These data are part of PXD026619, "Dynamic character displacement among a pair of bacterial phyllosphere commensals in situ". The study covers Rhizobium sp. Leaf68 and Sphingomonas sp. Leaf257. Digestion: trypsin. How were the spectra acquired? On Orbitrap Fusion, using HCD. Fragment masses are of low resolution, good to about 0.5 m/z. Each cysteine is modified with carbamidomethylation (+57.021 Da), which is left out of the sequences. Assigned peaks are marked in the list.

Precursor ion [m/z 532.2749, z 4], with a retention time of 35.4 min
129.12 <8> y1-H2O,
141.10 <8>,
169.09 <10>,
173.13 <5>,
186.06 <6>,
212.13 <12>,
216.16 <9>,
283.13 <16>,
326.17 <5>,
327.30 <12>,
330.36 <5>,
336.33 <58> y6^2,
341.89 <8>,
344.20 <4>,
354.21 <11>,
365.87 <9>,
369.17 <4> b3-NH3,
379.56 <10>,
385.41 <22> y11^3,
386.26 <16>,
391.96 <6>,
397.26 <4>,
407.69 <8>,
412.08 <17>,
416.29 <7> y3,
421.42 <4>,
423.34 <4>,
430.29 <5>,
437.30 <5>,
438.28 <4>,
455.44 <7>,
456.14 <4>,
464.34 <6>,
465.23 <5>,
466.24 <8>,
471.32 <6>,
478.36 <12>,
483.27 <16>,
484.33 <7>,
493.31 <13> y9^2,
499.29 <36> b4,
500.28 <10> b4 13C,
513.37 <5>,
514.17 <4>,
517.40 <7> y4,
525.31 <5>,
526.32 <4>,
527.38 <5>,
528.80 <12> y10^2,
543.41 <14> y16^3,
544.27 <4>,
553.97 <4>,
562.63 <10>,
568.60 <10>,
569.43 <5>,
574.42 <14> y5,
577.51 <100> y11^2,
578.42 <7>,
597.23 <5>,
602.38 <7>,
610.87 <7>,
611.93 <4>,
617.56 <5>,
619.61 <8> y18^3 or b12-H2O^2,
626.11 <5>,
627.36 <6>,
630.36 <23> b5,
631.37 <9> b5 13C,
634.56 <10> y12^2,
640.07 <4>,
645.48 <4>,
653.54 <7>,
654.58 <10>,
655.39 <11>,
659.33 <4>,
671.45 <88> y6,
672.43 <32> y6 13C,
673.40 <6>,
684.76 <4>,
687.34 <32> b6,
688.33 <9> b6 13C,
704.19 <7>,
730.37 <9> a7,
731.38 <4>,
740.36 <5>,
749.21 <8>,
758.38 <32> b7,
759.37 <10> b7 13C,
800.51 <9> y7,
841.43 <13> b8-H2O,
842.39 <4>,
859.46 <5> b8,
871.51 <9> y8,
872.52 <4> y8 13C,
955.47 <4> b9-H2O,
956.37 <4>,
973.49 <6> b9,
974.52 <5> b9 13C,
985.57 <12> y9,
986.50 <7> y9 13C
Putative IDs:
#1 NRDIMGATNPANAEPGTIRK, probability 99%
PTMs: none
Molecular formula: C87H148N30O30S
Theoretical neutral mass: 2125.0698 Da
Error: +0.3 ppm
Matched intensity: 58%
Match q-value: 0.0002
Precursor neutral mass: 2125.070 Da
Stretches of unproven order: N1-I4, I18-K20